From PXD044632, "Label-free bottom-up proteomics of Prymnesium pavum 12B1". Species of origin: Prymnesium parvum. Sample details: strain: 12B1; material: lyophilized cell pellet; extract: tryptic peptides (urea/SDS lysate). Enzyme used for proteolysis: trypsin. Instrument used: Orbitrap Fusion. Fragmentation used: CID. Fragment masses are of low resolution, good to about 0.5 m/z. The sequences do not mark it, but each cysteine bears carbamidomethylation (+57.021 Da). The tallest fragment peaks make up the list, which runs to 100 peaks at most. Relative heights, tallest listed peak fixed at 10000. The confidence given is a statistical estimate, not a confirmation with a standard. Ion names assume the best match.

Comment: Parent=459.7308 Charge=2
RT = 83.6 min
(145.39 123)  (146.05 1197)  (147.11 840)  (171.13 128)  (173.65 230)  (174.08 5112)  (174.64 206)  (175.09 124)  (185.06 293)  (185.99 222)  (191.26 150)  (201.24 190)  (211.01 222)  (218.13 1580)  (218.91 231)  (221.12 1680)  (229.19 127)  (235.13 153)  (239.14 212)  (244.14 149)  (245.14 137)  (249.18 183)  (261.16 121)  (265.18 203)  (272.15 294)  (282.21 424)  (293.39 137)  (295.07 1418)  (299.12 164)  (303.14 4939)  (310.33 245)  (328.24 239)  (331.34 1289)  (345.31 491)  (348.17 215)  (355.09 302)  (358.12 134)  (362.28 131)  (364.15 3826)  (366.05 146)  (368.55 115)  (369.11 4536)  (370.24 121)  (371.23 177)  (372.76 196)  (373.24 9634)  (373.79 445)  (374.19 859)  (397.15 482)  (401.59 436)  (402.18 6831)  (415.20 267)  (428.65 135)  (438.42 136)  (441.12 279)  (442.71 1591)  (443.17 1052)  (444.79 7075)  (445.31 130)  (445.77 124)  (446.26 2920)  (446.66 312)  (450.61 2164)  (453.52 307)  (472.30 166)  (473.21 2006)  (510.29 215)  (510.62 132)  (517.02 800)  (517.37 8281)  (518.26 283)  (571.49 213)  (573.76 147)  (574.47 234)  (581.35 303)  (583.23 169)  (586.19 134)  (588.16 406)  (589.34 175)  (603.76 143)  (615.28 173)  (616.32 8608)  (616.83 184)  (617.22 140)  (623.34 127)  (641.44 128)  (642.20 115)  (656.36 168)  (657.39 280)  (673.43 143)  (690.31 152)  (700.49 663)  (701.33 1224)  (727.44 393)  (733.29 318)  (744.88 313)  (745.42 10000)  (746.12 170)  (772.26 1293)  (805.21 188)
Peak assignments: 147.11 (y1 +K) | 218.13 (y2 +A) | 331.34 (y3 +I) | 446.26 (y4 +D) | 517.37 (y5 +A) | 616.32 (y6 +V) | 745.42 (y7 +E) | 373.24 (y7²⁺) | 174.08 (b1 +(ac)-M) | 303.14 (b2 +E) | 402.18 (b3 +V) | 473.21 (b4 +A) | 588.16 (b5 +D) | 701.33 (b6 +I) | 772.26 (b7 +A) | 727.44 (y7-H2O) | 146.05 (a1) | 450.61 (precursor-H2O²⁺) | 518.26 (y5+i) | 589.34 (b5+i)
Best match: (ac)-MEVADIAK (very strong, 99%)
Modified residues: acetylation on the N-terminus
Elemental formula: C39H67N9O14S
Calculated monoisotopic mass: 917.4528 Da
Error: -6.3 ppm
Matched intensity: 65%
Bond coverage: 7 of 7
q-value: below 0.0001
Protein: GBF-interacting protein 1 N-terminal domain-containing protein (AB1Y20_016601, A0AB34IE86)
Protein positions: 1-8
Neutral mass: 917.447 Da
Residues the ladder does not order: none